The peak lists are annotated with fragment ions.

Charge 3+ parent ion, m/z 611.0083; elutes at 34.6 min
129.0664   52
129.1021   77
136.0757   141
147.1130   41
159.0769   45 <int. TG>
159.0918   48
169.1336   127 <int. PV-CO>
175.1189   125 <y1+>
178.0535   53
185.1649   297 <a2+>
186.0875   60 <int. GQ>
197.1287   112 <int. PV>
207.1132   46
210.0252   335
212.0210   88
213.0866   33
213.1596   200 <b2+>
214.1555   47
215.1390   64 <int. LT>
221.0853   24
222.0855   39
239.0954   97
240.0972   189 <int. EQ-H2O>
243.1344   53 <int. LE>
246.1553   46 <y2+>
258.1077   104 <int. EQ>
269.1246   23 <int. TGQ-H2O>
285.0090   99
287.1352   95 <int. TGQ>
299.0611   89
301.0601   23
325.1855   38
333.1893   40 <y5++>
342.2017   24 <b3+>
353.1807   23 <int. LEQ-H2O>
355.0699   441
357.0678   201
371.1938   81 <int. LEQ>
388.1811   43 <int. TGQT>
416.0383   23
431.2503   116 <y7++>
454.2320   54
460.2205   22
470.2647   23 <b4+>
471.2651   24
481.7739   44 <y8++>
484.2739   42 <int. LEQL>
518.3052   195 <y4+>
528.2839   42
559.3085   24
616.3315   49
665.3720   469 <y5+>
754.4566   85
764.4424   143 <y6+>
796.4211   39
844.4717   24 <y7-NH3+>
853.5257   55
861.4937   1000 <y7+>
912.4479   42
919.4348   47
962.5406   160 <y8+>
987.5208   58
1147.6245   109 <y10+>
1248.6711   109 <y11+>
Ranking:
#1 VLEQLTGQTPVFSK(cam)AR (75%)

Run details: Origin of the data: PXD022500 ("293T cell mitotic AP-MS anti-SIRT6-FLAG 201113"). Source species: Homo sapiens. Recorded for this sample: strain: HEK293T; material: cells; treatment: paclitaxel (mitotic arrest); time: mitosis; medium: DMEM with 10% fetal bovine serum; extract: anti-FLAG immunoprecipitation, in-gel digest. The proteins were cleaved with trypsin. Recorded with HCD fragmentation (instrument: Q Exactive HF).